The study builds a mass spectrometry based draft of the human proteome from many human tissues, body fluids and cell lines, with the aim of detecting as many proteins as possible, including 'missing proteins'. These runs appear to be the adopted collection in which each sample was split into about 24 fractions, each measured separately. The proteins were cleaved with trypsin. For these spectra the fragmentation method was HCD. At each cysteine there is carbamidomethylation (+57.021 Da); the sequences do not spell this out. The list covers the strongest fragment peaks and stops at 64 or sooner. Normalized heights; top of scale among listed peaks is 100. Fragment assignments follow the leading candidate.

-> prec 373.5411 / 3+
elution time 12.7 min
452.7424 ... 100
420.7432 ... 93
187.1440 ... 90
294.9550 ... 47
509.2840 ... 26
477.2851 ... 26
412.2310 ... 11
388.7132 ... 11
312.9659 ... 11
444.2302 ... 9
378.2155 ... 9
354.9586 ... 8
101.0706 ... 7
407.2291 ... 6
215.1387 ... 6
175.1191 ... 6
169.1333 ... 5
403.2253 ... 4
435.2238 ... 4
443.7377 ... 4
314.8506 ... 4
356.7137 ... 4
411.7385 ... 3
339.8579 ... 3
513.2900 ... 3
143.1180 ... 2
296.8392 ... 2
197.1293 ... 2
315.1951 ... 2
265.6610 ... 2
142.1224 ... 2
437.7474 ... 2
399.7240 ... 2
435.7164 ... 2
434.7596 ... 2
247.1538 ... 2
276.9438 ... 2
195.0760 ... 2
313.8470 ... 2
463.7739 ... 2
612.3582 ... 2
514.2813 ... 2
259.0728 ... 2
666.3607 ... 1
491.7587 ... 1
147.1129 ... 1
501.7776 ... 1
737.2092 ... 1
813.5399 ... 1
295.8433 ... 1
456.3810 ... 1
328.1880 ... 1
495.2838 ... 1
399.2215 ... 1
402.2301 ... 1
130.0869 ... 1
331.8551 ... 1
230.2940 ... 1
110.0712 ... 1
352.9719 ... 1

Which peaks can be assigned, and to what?
175.12 y1; 265.66 y4++; 315.20 y5++; 388.71 y6++; 452.74 y7++; 509.28 y8++; 339.86 y8+++; 215.14 b2; 513.29 y4-NH3; 612.36 y5-NH3; 356.71 y6-CH4SO++; 420.74 y7-CH4SO++; 444.23 y7-NH3++; 477.29 y8-CH4SO++; 197.13 b2-H2O; 187.14 a2; 101.07 immonium Q

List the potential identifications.
TIQM(ox)VRAQR
Posterior probability: 0.99